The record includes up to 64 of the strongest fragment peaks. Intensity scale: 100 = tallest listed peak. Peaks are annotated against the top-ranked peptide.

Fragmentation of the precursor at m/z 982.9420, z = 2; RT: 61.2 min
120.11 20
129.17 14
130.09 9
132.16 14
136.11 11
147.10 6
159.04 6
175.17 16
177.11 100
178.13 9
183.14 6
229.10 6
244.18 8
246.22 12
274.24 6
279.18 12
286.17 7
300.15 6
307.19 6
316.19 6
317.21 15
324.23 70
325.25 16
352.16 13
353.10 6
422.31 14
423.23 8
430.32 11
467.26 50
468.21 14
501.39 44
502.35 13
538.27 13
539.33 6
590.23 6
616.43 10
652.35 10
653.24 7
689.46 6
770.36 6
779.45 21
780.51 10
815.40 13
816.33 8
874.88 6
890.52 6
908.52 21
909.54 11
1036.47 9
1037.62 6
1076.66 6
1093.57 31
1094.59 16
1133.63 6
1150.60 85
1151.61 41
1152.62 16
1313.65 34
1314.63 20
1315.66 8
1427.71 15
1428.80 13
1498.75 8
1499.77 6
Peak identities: 175.17 -> y1 | 246.22 -> y2 | 317.21 -> y3 | 430.32 -> y4 | 501.39 -> y5 | 616.43 -> y6 | 779.45 -> y7 | 908.52 -> y8 | 1036.47 -> y9 | 1093.57 -> y10 | 1150.60 -> y11 | 1313.65 -> y12 | 1427.71 -> y13 | 1498.75 -> y14 | 352.16 -> b2 | 467.26 -> b3 | 538.27 -> b4 | 652.35 -> b5 | 815.40 -> b6 | 229.10 -> y2-NH3 | 300.15 -> y3-NH3 | 890.52 -> y8-H2O | 1076.66 -> y10-NH3 | 1133.63 -> y11-NH3 | 177.11 -> a1 | 324.23 -> a2 | 120.11 -> Imm-F | 136.11 -> Imm-Y | 468.21 -> b3 13C | 502.35 -> y5 13C | 539.33 -> b4 13C | 780.51 -> y7 13C | 816.33 -> b6 13C | 909.54 -> y8 13C | 1037.62 -> y9 13C | 1094.59 -> y10 13C | 1151.61 -> y11 13C | 1314.63 -> y12 13C | 1428.80 -> y13 13C | 1499.77 -> y14 13C
Possible peptides:
1) [+57.0215]-FFDANYGGQEYDALAAR - favoured
Measured neutral mass: 1963.869 Da

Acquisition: Sample source (organism): Exaiptasia diaphana. Sample details: material: host tissue fraction (symbionts removed). The proteins underwent trypsin digestion. Data were collected with HCD fragmentation on Orbitrap Fusion Lumos. MS2 resolution: low (0.5 m/z tolerance).